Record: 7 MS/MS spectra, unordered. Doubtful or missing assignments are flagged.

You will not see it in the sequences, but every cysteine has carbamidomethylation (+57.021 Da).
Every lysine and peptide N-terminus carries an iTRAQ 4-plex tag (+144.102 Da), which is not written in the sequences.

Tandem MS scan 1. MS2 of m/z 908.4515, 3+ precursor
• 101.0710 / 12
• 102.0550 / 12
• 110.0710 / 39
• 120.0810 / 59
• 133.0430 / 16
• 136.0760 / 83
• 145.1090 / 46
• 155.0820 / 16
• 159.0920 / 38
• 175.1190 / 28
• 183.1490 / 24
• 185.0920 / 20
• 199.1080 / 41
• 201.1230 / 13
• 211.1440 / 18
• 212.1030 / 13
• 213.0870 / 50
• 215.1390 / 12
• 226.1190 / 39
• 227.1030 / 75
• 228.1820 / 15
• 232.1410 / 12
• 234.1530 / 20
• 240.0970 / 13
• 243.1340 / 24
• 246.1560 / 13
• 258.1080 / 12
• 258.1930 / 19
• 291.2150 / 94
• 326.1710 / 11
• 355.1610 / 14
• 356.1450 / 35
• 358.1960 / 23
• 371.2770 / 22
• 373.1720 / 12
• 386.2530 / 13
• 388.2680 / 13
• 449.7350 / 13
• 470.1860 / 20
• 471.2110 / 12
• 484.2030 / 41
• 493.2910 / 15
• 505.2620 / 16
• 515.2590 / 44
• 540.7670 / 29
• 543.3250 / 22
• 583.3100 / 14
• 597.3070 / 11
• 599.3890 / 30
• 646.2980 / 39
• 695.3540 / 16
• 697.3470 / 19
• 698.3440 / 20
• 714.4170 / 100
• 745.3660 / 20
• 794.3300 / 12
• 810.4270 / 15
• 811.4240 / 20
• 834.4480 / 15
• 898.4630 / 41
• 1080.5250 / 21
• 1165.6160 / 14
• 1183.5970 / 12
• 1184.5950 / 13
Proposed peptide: LLLDDPQEDPDYLPLPEEQPEL at M+1, leaning, 75%
Fragment assignments:
358.1960	y3
258.1930	b1
371.2770	b2
599.3890	b4
714.4170	b5
1183.5970	b9
243.1340	y2-H2O
101.0710	immonium Q
102.0550	immonium E
136.0760	immonium Y
145.1090	intact tag
1184.5950	b9 iso1

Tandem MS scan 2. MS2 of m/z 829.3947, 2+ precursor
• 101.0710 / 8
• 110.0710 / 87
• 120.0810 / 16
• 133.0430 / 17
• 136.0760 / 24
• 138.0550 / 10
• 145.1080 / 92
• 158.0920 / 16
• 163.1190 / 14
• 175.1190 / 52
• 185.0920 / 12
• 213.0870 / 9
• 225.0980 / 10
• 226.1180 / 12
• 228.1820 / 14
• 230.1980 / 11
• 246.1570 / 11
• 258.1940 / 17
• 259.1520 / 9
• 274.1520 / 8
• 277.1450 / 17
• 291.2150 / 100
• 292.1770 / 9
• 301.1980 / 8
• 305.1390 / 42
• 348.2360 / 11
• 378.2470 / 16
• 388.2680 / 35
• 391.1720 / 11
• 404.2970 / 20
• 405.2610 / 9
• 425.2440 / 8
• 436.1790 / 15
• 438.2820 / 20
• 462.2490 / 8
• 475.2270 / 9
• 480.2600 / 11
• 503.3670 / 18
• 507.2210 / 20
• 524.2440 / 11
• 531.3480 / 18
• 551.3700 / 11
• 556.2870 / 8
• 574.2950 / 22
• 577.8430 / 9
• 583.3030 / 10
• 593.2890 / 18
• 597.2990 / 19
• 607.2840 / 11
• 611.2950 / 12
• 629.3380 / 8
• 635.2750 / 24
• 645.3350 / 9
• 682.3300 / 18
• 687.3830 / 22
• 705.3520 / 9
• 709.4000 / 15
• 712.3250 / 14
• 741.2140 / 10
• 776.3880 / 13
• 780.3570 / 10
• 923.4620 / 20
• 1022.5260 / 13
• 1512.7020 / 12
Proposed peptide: CMAQVFATGEVSGR at M+1, fairly confident, 85%
Elemental formula: C66[13C]3H113N20[15N]O22S2
Matched intensity: 33%
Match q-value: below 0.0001
Source protein: Phenylethanolamine N-methyltransferase (Pnmt, P40935)
Species: Mus musculus
Fragment assignments:
175.1190	y1
705.3520	y7
776.3880	y8
923.4620	y9
1022.5260	y10
305.1390	b1
436.1790	b2
507.2210	b3
635.2750	b4
158.0920	y1-NH3
277.1450	a1
607.2840	a4
101.0710	immonium Q
120.0810	immonium F
133.0430	immonium C(cam)
145.1080	intact tag

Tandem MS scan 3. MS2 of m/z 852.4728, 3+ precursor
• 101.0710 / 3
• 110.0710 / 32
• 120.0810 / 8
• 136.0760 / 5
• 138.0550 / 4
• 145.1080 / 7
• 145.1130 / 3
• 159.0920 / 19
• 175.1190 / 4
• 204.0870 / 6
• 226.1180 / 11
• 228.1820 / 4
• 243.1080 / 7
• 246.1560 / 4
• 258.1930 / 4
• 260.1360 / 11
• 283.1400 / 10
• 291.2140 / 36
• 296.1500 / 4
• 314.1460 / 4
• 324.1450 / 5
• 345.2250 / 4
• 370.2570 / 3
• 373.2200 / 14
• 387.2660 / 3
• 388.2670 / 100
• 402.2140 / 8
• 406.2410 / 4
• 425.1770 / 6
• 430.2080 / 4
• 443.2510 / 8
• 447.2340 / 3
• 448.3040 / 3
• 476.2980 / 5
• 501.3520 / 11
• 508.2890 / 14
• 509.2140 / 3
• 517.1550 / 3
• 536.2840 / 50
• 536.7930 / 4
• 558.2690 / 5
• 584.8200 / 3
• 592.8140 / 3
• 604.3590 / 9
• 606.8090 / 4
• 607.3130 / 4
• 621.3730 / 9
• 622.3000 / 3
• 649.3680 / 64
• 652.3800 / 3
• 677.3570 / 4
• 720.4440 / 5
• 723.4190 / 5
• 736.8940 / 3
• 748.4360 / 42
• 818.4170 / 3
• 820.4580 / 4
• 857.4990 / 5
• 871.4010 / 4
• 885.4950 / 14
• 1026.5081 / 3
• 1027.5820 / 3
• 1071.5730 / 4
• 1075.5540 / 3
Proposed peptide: DLYLVHWPQGFQAGNALLPK, confident, 99%
Elemental formula: C116[13C]6H183N29[15N]2O29
Matched intensity: 81%
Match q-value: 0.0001
Source protein: Aldo-keto reductase family 1 member B7 (Akr1b7, P21300)
Species: Mus musculus
Fragment assignments:
291.2140	y1
388.2670	y2
501.3520	y3
260.1360	b1
373.2200	b2
536.2840	b3
649.3680	b4
748.4360	b5
885.4950	b6
443.2510	b6++
1071.5730	b7
584.8200	b8++
677.3570	b10++
370.2570	y2-H2O
345.2250	a2
508.2890	a3
621.3730	a4
720.4440	a5
857.4990	a6
226.1180	int(PQ)
243.1080	int(AGN)
283.1400	int(PQG)
296.1500	int(HW-CO)
314.1460	int(AGNA)
324.1450	int(HW)
430.2080	int(PQGF)
558.2690	int(PQGFQ)
101.0710	immonium Q
110.0710	immonium H
120.0810	immonium F
136.0760	immonium Y
159.0920	immonium W
145.1080	intact tag

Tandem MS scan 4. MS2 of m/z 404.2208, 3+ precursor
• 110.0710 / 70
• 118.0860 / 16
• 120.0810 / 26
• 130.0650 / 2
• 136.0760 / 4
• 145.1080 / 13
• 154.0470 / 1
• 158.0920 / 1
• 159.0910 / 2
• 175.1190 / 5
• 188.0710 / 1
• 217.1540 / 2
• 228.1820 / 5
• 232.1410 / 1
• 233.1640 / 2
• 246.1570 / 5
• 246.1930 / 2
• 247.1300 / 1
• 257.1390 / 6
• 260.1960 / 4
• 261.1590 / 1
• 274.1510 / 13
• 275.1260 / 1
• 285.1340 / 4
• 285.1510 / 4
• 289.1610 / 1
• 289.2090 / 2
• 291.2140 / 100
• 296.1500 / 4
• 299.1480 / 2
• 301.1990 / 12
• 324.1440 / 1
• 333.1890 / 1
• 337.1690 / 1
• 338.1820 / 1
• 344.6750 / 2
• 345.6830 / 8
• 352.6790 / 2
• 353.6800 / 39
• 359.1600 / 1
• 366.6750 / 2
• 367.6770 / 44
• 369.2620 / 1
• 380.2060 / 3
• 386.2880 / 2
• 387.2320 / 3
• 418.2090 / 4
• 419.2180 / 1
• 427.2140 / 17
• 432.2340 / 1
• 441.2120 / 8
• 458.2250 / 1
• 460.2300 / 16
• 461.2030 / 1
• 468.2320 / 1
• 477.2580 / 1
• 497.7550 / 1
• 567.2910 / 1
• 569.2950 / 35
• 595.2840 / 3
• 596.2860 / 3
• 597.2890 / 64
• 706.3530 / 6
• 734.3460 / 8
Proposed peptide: EWHHFLVV, confident, 99%
Elemental formula: C57[13C]3H83N14[15N]O12
Matched intensity: 59%
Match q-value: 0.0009
Fragment assignments:
118.0860	y1
217.1540	y2
274.1510	b1
460.2300	b2
597.2890	b3
299.1480	b3++
734.3460	b4
367.6770	b4++
441.2120	b5++
497.7550	b6++
246.1570	a1
432.2340	a2
569.2950	a3
706.3530	a4
233.1640	int(FL-CO)
247.1300	int(HH-CO)
257.1390	int(HF-CO)
261.1590	int(FL)
275.1260	int(HH)
285.1340	int(HF)
296.1500	int(WH-CO)
324.1440	int(WH)
461.2030	int(WHH)
110.0710	immonium H
120.0810	immonium F
159.0910	immonium W
145.1080	intact tag

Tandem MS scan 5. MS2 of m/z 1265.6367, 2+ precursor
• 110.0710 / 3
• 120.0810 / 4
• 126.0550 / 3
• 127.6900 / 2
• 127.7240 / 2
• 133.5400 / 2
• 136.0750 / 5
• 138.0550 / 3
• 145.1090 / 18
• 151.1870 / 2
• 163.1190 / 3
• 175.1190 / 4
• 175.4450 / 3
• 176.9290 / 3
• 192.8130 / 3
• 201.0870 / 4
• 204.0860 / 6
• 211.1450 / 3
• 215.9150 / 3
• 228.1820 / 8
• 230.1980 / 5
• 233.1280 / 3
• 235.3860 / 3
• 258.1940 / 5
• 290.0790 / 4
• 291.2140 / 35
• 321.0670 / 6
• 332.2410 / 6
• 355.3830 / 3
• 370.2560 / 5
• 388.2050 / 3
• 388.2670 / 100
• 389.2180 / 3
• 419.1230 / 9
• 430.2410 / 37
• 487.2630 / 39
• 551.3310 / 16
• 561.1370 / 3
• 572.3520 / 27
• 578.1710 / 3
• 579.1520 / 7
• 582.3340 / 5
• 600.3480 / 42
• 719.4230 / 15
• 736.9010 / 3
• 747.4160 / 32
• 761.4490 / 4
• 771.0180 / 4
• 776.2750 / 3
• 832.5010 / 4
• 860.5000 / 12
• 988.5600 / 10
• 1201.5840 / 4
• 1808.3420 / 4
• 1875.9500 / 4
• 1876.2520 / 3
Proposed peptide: LGDGLFLQCCEEVAELYPK at M+1, confident, 99%
Elemental formula: C107[13C]6H177N25[15N]2O34S2
Matched intensity: 81%
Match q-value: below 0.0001
Source protein: Isocitrate dehydrogenase [NAD] subunit, mitochondrial (Idh3b, Q91VA7)
Species: Mus musculus
Fragment assignments:
291.2140	y1
388.2670	y2
551.3310	y3
258.1940	b1
430.2410	b3
487.2630	b4
600.3480	b5
747.4160	b6
860.5000	b7
988.5600	b8
370.2560	y2-H2O
582.3340	b5-H2O
230.1980	a1
572.3520	a5
719.4230	a6
832.5010	a7
201.0870	int(AE)
290.0790	int(CE)
321.0670	int(CC)
389.2180	int(FLQ)
419.1230	int(CEE)
578.1710	int(QCCE)
579.1520	int(CCEE)
120.0810	immonium F
136.0750	immonium Y
145.1090	intact tag

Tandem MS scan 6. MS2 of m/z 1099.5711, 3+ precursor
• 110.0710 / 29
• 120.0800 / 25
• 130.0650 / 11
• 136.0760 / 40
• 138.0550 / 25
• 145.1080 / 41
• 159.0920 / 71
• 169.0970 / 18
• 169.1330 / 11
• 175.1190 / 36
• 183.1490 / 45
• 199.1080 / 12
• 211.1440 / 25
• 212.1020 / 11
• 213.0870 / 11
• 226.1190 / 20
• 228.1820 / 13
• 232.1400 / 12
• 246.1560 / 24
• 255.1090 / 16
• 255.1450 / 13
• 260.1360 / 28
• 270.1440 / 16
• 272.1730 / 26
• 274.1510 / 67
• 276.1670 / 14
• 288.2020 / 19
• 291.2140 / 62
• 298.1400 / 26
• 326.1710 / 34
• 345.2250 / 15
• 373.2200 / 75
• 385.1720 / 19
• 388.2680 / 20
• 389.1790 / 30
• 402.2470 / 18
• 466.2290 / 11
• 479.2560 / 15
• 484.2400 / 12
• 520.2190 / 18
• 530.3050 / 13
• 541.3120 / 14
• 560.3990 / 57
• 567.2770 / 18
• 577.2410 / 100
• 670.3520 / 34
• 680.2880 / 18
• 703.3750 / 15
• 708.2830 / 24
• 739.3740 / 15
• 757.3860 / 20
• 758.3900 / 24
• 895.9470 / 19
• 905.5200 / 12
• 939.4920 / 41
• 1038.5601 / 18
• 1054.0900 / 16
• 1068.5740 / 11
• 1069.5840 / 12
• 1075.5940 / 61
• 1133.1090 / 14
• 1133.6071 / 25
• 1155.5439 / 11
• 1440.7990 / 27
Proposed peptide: DEMGMPILN[Deamidated]GGITPAGRPPLLATQYWVPR at M+1, fairly confident, 90%
Elemental formula: C146[13C]3H235N38[15N]O41S2
Matched intensity: 37%
Source protein: Dynein axonemal heavy chain 1 (Dnah1, E9Q8T7)
Species: Mus musculus
Fragment assignments:
175.1190	y1
272.1730	y2
1133.6071	y9
1440.7990	y12
1075.5940	y20++
1133.1090	y21++
260.1360	b1
389.1790	b2
520.2190	b3
577.2410	b4
708.2830	b5
255.1450	y2-NH3
232.1400	a1
680.2880	a5
226.1190	int(PAG)
270.1440	int(TPA)
136.0760	immonium Y
159.0920	immonium W
145.1080	intact tag

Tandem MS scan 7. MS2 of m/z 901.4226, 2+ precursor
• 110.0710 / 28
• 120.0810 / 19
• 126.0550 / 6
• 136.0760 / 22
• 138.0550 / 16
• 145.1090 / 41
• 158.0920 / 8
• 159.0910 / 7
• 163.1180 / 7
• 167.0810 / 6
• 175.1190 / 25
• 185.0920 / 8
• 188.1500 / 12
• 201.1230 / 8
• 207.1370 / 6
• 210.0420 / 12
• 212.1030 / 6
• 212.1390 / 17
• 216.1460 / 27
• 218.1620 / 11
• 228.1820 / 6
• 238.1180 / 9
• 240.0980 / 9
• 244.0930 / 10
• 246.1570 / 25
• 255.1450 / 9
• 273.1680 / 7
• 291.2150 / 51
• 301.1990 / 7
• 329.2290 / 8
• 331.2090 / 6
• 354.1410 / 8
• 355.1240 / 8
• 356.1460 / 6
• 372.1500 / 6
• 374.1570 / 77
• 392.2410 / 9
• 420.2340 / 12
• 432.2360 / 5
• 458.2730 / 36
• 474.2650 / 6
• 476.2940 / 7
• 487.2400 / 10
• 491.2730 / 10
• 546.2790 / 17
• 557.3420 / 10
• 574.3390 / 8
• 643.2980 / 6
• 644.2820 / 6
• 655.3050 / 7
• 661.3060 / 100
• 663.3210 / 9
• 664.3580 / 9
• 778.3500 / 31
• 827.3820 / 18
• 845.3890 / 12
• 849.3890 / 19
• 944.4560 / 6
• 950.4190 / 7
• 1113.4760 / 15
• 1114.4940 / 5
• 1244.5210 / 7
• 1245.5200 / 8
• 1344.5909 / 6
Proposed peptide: AIEVMYAQCMEVGR at M+1, doubtful, 30%
Fragment assignments:
175.1190	y1
331.2090	y3
950.4190	y8
1113.4760	y9
1244.5210	y10
216.1460	b1
329.2290	b2
458.2730	b3
557.3420	b4
158.0920	y1-NH3
188.1500	a1
136.0760	immonium Y
145.1090	intact tag
1245.5200	y10 iso1

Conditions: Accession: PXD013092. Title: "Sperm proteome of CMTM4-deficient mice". The sample derives from Mus musculus. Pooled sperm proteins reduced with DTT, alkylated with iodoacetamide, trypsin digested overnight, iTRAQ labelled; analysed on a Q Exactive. Proteins were cut into peptides with trypsin. Instrument = Q Exactive.